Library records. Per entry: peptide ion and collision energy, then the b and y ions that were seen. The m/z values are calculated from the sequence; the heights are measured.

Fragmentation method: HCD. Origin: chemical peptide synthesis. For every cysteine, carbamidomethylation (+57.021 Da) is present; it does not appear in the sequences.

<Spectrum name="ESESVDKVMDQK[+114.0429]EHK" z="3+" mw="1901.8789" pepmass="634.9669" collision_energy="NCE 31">
<peaks>
<pt productMz="779.388" I="100" annotation="y12²⁺"/>
<pt productMz="686.338" I="78" annotation="y10²⁺"/>
<pt productMz="843.909" I="47" annotation="y13²⁺"/>
<pt productMz="735.872" I="42" annotation="y11²⁺"/>
<pt productMz="1029.478" I="31" annotation="y7"/>
<pt productMz="898.438" I="27" annotation="y6"/>
<pt productMz="887.425" I="26" annotation="y14²⁺"/>
<pt productMz="628.824" I="25" annotation="y9²⁺"/>
<pt productMz="217.082" I="20" annotation="b2"/>
<pt productMz="783.411" I="19" annotation="y5"/>
<pt productMz="284.172" I="17" annotation="y2"/>
<pt productMz="1128.547" I="15" annotation="y8"/>
<pt productMz="655.352" I="14" annotation="y4"/>
<pt productMz="147.113" I="11" annotation="y1"/>
<pt productMz="392.209" I="11" annotation="y5²⁺"/>
<pt productMz="564.777" I="11" annotation="y8²⁺"/>
<pt productMz="515.243" I="10" annotation="y7²⁺"/>
<pt productMz="413.214" I="8" annotation="y3"/>
<pt productMz="775.347" I="8" annotation="b7"/>
<pt productMz="878.894" I="7" annotation="b14²⁺"/>
<pt productMz="449.723" I="6" annotation="y6²⁺"/>
<pt productMz="874.415" I="4" annotation="b8"/>
<pt productMz="328.180" I="2" annotation="y4²⁺"/>
<pt productMz="1371.669" I="2" annotation="y10"/>
<pt productMz="346.124" I="1" annotation="b3"/>
<pt productMz="433.157" I="1" annotation="b4"/>
</peaks>
</Spectrum>

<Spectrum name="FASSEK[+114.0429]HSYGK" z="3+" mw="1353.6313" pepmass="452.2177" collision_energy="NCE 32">
<peaks>
<pt productMz="568.770" I="100" annotation="y9²⁺"/>
<pt productMz="204.134" I="58" annotation="y2"/>
<pt productMz="604.289" I="58" annotation="y10²⁺"/>
<pt productMz="525.254" I="56" annotation="y8²⁺"/>
<pt productMz="454.230" I="48" annotation="y4"/>
<pt productMz="591.289" I="44" annotation="y5"/>
<pt productMz="219.113" I="33" annotation="b2"/>
<pt productMz="147.113" I="26" annotation="y1"/>
<pt productMz="833.426" I="26" annotation="y6"/>
<pt productMz="367.198" I="25" annotation="y3"/>
<pt productMz="962.469" I="17" annotation="y7"/>
<pt productMz="481.738" I="11" annotation="y7²⁺"/>
<pt productMz="1049.501" I="10" annotation="y8"/>
<pt productMz="417.217" I="8" annotation="y6²⁺"/>
<pt productMz="306.145" I="5" annotation="b3"/>
<pt productMz="102.571" I="2" annotation="y2²⁺"/>
</peaks>
</Spectrum>

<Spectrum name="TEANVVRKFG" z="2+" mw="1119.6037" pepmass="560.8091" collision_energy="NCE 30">
<peaks>
<pt productMz="231.098" I="100" annotation="b2"/>
<pt productMz="890.521" I="88" annotation="y8"/>
<pt productMz="445.764" I="84" annotation="y8²⁺"/>
<pt productMz="223.108" I="47" annotation="y2"/>
<pt productMz="819.484" I="47" annotation="y7"/>
<pt productMz="523.293" I="41" annotation="b9²⁺"/>
<pt productMz="606.372" I="40" annotation="y5"/>
<pt productMz="705.441" I="25" annotation="y6"/>
<pt productMz="302.135" I="23" annotation="b3"/>
<pt productMz="507.304" I="21" annotation="y4"/>
<pt productMz="410.245" I="15" annotation="y7²⁺"/>
<pt productMz="510.285" I="15" annotation="y9²⁺"/>
<pt productMz="515.246" I="14" annotation="b5"/>
<pt productMz="416.178" I="10" annotation="b4"/>
<pt productMz="898.510" I="9" annotation="b8"/>
<pt productMz="770.416" I="6" annotation="b7"/>
</peaks>
</Spectrum>

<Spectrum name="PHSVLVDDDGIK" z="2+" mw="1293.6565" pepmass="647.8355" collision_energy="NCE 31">
<peaks>
<pt productMz="235.119" I="100" annotation="b2"/>
<pt productMz="1060.552" I="58" annotation="y10"/>
<pt productMz="599.309" I="48" annotation="y11²⁺"/>
<pt productMz="147.113" I="21" annotation="y1"/>
<pt productMz="317.218" I="19" annotation="y3"/>
<pt productMz="874.452" I="19" annotation="y8"/>
<pt productMz="973.520" I="17" annotation="y9"/>
<pt productMz="761.368" I="13" annotation="y7"/>
<pt productMz="432.245" I="12" annotation="y4"/>
<pt productMz="547.272" I="11" annotation="y5"/>
<pt productMz="322.151" I="9" annotation="b3"/>
<pt productMz="662.299" I="9" annotation="y6"/>
<pt productMz="534.303" I="6" annotation="b5"/>
<pt productMz="1035.474" I="6" annotation="b10"/>
<pt productMz="421.219" I="5" annotation="b4"/>
<pt productMz="1148.558" I="4" annotation="b11"/>
<pt productMz="1197.611" I="4" annotation="y11"/>
<pt productMz="633.372" I="3" annotation="b6"/>
<pt productMz="863.426" I="3" annotation="b8"/>
<pt productMz="260.197" I="2" annotation="y2"/>
<pt productMz="748.399" I="2" annotation="b7"/>
<pt productMz="978.453" I="2" annotation="b9"/>
</peaks>
</Spectrum>

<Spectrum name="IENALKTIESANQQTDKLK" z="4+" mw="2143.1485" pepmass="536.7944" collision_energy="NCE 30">
<peaks>
<pt productMz="631.323" I="100" annotation="y11²⁺"/>
<pt productMz="738.389" I="70" annotation="y13²⁺"/>
<pt productMz="243.134" I="65" annotation="b2"/>
<pt productMz="566.801" I="56" annotation="y10²⁺"/>
<pt productMz="147.113" I="37" annotation="y1"/>
<pt productMz="687.865" I="33" annotation="y12²⁺"/>
<pt productMz="604.366" I="25" annotation="y5"/>
<pt productMz="634.681" I="25" annotation="y17³⁺"/>
<pt productMz="860.484" I="21" annotation="y7"/>
<pt productMz="770.441" I="17" annotation="b7"/>
<pt productMz="487.767" I="16" annotation="y8²⁺"/>
<pt productMz="523.285" I="16" annotation="y9²⁺"/>
<pt productMz="732.425" I="15" annotation="y6"/>
<pt productMz="260.197" I="12" annotation="y2"/>
<pt productMz="974.527" I="12" annotation="y8"/>
<pt productMz="388.292" I="11" annotation="y3"/>
<pt productMz="677.695" I="9" annotation="y18³⁺"/>
<pt productMz="1045.564" I="8" annotation="y9"/>
<pt productMz="596.667" I="6" annotation="y16³⁺"/>
<pt productMz="802.436" I="6" annotation="y14²⁺"/>
<pt productMz="503.319" I="5" annotation="y4"/>
<pt productMz="585.822" I="4" annotation="b11²⁺"/>
<pt productMz="669.393" I="4" annotation="b6"/>
<pt productMz="1261.638" I="4" annotation="y11"/>
<pt productMz="385.724" I="3" annotation="b7²⁺"/>
<pt productMz="442.266" I="3" annotation="b8²⁺"/>
</peaks>
</Spectrum>

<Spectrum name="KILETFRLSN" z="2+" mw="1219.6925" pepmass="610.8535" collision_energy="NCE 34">
<peaks>
<pt productMz="979.521" I="100" annotation="y8"/>
<pt productMz="866.437" I="34" annotation="y7"/>
<pt productMz="1092.605" I="30" annotation="y9"/>
<pt productMz="737.394" I="26" annotation="y6"/>
<pt productMz="242.186" I="11" annotation="b2"/>
<pt productMz="636.346" I="8" annotation="y5"/>
<pt productMz="355.270" I="5" annotation="b3"/>
<pt productMz="133.061" I="4" annotation="y1"/>
<pt productMz="220.093" I="3" annotation="y2"/>
<pt productMz="489.278" I="3" annotation="y4"/>
<pt productMz="444.769" I="2" annotation="b7²⁺"/>
<pt productMz="484.313" I="2" annotation="b4"/>
<pt productMz="544.827" I="2" annotation="b9²⁺"/>
<pt productMz="501.311" I="1" annotation="b8²⁺"/>
</peaks>
</Spectrum>

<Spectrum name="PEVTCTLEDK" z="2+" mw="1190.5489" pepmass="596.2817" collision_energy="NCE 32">
<peaks>
<pt productMz="227.103" I="100" annotation="b2"/>
<pt productMz="965.461" I="78" annotation="y8"/>
<pt productMz="866.392" I="49" annotation="y7"/>
<pt productMz="326.171" I="45" annotation="b3"/>
<pt productMz="1094.503" I="36" annotation="y9"/>
<pt productMz="605.314" I="32" annotation="y5"/>
<pt productMz="262.140" I="25" annotation="y2"/>
<pt productMz="765.345" I="18" annotation="y6"/>
<pt productMz="801.381" I="16" annotation="b7"/>
<pt productMz="147.113" I="15" annotation="y1"/>
<pt productMz="391.182" I="14" annotation="y3"/>
<pt productMz="427.219" I="12" annotation="b4"/>
<pt productMz="504.266" I="8" annotation="y4"/>
<pt productMz="688.297" I="8" annotation="b6"/>
</peaks>
</Spectrum>

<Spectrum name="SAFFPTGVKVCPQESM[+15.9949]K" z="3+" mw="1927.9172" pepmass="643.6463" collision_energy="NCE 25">
<peaks>
<pt productMz="738.863" I="100" annotation="y13²⁺"/>
<pt productMz="306.145" I="28" annotation="b3"/>
<pt productMz="812.397" I="24" annotation="y14²⁺"/>
<pt productMz="885.931" I="16" annotation="y15²⁺"/>
<pt productMz="159.076" I="6" annotation="b2"/>
<pt productMz="453.213" I="6" annotation="b4"/>
<pt productMz="690.336" I="5" annotation="y12²⁺"/>
<pt productMz="639.813" I="3" annotation="y11²⁺"/>
<pt productMz="735.334" I="3" annotation="y6"/>
<pt productMz="895.365" I="2" annotation="y7"/>
<pt productMz="381.180" I="1" annotation="y3"/>
</peaks>
</Spectrum>

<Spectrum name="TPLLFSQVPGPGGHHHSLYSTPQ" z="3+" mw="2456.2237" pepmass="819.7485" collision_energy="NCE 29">
<peaks>
<pt productMz="345.177" I="100" annotation="y3"/>
<pt productMz="312.192" I="54" annotation="b3"/>
<pt productMz="786.371" I="54" annotation="y15²⁺"/>
<pt productMz="425.276" I="40" annotation="b4"/>
<pt productMz="886.503" I="36" annotation="b8"/>
<pt productMz="1016.985" I="32" annotation="y19²⁺"/>
<pt productMz="943.451" I="28" annotation="y18²⁺"/>
<pt productMz="1057.034" I="27" annotation="b20²⁺"/>
<pt productMz="432.209" I="24" annotation="y4"/>
<pt productMz="1013.518" I="23" annotation="b19²⁺"/>
<pt productMz="199.108" I="19" annotation="b2"/>
<pt productMz="572.344" I="19" annotation="b5"/>
<pt productMz="1073.527" I="17" annotation="y20²⁺"/>
<pt productMz="835.905" I="13" annotation="y16²⁺"/>
<pt productMz="931.987" I="12" annotation="b18²⁺"/>
<pt productMz="1571.735" I="11" annotation="y15"/>
<pt productMz="709.334" I="8" annotation="y13²⁺"/>
<pt productMz="1130.069" I="8" annotation="y21²⁺"/>
<pt productMz="875.445" I="6" annotation="b17²⁺"/>
<pt productMz="831.929" I="5" annotation="b16²⁺"/>
</peaks>
</Spectrum>

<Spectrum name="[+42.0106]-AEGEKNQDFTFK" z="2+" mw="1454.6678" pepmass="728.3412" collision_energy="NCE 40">
<peaks>
<pt productMz="147.113" I="100" annotation="y1"/>
<pt productMz="294.181" I="83" annotation="y2"/>
<pt productMz="243.098" I="70" annotation="b2"/>
<pt productMz="300.119" I="55" annotation="b3"/>
<pt productMz="395.229" I="35" annotation="y3"/>
<pt productMz="914.385" I="25" annotation="b8"/>
<pt productMz="542.297" I="24" annotation="y4"/>
<pt productMz="899.426" I="15" annotation="y7"/>
<pt productMz="671.299" I="14" annotation="b6"/>
<pt productMz="557.257" I="11" annotation="b5"/>
<pt productMz="657.324" I="10" annotation="y5"/>
<pt productMz="799.358" I="7" annotation="b7"/>
<pt productMz="429.162" I="6" annotation="b4"/>
<pt productMz="1027.521" I="6" annotation="y8"/>
<pt productMz="785.383" I="5" annotation="y6"/>
<pt productMz="514.264" I="4" annotation="y8²⁺"/>
<pt productMz="1213.585" I="4" annotation="y10"/>
</peaks>
</Spectrum>

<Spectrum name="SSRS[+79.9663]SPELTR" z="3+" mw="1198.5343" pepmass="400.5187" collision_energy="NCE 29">
<peaks>
<pt productMz="389.251" I="100" annotation="y3"/>
<pt productMz="518.293" I="68" annotation="y4"/>
<pt productMz="308.177" I="48" annotation="y5²⁺"/>
<pt productMz="615.346" I="42" annotation="y5"/>
<pt productMz="276.167" I="38" annotation="y2"/>
<pt productMz="175.119" I="30" annotation="y1"/>
<pt productMz="585.203" I="9" annotation="b5"/>
<pt productMz="195.129" I="3" annotation="y3²⁺"/>
<pt productMz="293.105" I="3" annotation="b5²⁺"/>
<pt productMz="498.171" I="1" annotation="b4"/>
</peaks>
</Spectrum>